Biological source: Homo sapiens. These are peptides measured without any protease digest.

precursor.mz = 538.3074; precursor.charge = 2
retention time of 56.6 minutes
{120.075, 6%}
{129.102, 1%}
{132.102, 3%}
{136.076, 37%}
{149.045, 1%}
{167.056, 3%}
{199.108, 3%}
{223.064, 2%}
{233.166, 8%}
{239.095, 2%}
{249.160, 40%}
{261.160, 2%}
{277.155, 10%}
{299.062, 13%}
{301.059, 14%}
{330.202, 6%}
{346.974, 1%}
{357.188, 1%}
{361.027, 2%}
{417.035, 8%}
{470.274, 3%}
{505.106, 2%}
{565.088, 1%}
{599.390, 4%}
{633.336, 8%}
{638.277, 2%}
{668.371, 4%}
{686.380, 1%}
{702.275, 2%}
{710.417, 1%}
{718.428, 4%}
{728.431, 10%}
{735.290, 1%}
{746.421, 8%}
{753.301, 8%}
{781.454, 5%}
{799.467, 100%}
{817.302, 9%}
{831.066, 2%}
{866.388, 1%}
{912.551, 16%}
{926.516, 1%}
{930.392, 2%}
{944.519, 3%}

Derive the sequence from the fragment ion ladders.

In neutral form, the 2+ precursor at m/z 538.3074 has a mass of 1074.600 Da.

y series, read from the C-terminus, starting from water plus a proton (19.018):
y1 132.102: +113.084 = L/I
y3 330.202: +198.100 = a gap consistent with P + T
y5 599.390: +269.188 = a gap consistent with L/I + R
y6 728.431: +129.041 = E
y7 799.467: +71.036 = A
y8 912.551: +113.084 = L/I
Delta (MH+ - last y): 163.06 = Y

b series from the N-terminal end, starting value H+ (1.007):
b2 277.155: +276.148 = a gap consistent with L/I + Y
b 633.336: +356.181 = an open gap
b 746.421: +113.085 = L/I
b 944.519: +198.098 = a gap consistent with P + T
Remaining mass between the last b ion and MH+ - H2O: 113.08 = L/I

Between the cleavages of b 633.336 and y 599.390, by the precursor mass: 156.11 = R

From these steps alone: YLAERL<gap 198.098>L. L stands for leucine or isoleucine, which have the same mass.

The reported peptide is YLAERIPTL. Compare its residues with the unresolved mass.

198.098 = PT (calculated 198.100)
Calculated mass 1074.607 Da; observed 1074.600 Da.

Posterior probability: 99%
Marked peaks: {"y1": 132.102, "immonium Y": 136.076, "internal PT": 199.108, "a2": 249.160, "b2": 277.155, "y3": 330.202, "internal AER": 357.188, "internal LAER": 470.274, "y5": 599.390, "b5": 633.336, "y6-H2O": 710.417, "a6": 718.428, "y6": 728.431, "b6": 746.421, "y7-H2O": 781.454, "y7": 799.467, "y8": 912.551, "b8-H2O": 926.516, "b8": 944.519}